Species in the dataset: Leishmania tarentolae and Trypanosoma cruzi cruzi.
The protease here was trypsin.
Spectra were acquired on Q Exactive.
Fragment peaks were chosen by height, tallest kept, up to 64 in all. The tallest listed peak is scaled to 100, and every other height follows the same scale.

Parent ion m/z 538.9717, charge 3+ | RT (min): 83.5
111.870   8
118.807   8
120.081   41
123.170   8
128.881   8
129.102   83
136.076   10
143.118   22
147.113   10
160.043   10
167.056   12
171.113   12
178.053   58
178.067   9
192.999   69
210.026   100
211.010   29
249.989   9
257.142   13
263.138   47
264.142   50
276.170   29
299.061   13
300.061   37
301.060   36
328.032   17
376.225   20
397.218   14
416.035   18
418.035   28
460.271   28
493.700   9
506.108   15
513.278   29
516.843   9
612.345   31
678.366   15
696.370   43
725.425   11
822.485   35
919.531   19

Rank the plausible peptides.
- GLFKSYPPLVHASAK 0.99

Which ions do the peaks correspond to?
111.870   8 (unassigned)
118.807   8 (unassigned)
120.081   41 (Imm-F)
123.170   8 (unassigned)
128.881   8 (unassigned)
129.102   83 (y1-H2O)
136.076   10 (Imm-Y)
143.118   22 (a2)
147.113   10 (y1)
160.043   10 (unassigned)
167.056   12 (unassigned)
171.113   12 (b2)
178.053   58 (unassigned)
178.067   9 (unassigned)
192.999   69 (unassigned)
210.026   100 (unassigned)
211.010   29 (unassigned)
249.989   9 (unassigned)
257.142   13 (y5²⁺)
263.138   47 (unassigned)
264.142   50 (unassigned)
276.170   29 (unassigned)
299.061   13 (unassigned)
300.061   37 (unassigned)
301.060   36 (unassigned)
328.032   17 (unassigned)
376.225   20 (y4)
397.218   14 (b7²⁺)
416.035   18 (unassigned)
418.035   28 (unassigned)
460.271   28 (y9²⁺)
493.700   9 (unassigned)
506.108   15 (unassigned)
513.278   29 (y5)
516.843   9 (unassigned)
612.345   31 (y6)
678.366   15 (b6-H2O)
696.370   43 (b6)
725.425   11 (y7)
822.485   35 (y8)
919.531   19 (y9)

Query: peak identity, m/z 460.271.
Ion: y9²⁺. m/z: 460.271. Corresponds to the last 9 residues (PPLVHASAK), charge 2+.